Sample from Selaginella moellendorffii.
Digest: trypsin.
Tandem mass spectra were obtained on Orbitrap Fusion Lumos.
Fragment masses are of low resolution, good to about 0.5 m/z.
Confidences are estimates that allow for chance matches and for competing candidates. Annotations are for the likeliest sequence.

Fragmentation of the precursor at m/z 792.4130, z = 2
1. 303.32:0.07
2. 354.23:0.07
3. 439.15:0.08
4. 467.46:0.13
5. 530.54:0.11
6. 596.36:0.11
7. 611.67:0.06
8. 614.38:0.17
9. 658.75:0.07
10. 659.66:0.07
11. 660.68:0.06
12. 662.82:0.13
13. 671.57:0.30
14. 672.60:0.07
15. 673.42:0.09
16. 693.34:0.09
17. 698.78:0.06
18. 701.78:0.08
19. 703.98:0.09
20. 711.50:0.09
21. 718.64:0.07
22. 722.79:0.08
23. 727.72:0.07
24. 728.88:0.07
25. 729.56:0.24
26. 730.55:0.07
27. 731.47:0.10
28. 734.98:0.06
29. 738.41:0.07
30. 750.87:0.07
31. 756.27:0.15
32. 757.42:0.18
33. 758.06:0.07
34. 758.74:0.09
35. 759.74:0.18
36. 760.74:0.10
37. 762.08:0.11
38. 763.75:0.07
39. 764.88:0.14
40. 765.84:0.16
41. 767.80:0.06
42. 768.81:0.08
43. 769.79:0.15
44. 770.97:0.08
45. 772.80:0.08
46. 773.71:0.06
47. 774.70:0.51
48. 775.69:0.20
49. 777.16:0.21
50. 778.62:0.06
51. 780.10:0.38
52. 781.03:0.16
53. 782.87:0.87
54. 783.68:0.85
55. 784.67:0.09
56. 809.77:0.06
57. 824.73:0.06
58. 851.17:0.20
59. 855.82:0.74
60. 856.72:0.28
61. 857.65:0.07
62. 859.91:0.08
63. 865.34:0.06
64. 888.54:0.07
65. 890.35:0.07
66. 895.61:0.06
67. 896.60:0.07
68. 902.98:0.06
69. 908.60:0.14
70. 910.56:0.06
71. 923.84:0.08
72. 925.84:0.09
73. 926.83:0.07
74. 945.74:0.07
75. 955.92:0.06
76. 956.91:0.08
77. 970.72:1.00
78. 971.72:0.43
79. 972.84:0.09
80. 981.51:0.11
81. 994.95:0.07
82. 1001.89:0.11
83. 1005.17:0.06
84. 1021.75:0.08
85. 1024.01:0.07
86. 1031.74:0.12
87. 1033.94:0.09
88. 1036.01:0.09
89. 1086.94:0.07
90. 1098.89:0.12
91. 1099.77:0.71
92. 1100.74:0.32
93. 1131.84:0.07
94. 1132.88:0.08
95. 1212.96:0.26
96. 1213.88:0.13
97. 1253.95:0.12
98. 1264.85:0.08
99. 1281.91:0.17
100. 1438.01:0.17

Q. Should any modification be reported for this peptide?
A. Nope.

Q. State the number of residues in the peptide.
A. A total of 14 residues.

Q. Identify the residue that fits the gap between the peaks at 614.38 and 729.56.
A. That is a gap of 115.18, so it matches aspartate (D) (residue mass 115.03).

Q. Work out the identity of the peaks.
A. 303.32 -> y3 +GVK, 530.54 -> y5 +NI, 659.66 -> y6 +E, 758.74 -> y7 +V, 855.82 -> y8 +P, 970.72 -> y9 +D, 1099.77 -> y10 +E, 1212.96 -> y11 +L, 671.57 -> y12++ +E, 614.38 -> b5, 729.56 -> b6 +D, 925.84 -> b8 +PV, 1281.91 -> b11 +ENI, 1438.01 -> b13 +GV, 467.46 -> b4-H2O, 711.50 -> b6-H2O, 1264.85 -> b11-NH3, 730.55 -> b6 13C, 856.72 -> y8 13C, 926.83 -> b8 13C, 971.72 -> y9 13C, 1100.74 -> y10 13C, 1213.88 -> y11 13C

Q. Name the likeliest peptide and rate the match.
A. EIELEDPVENIGVK, 99%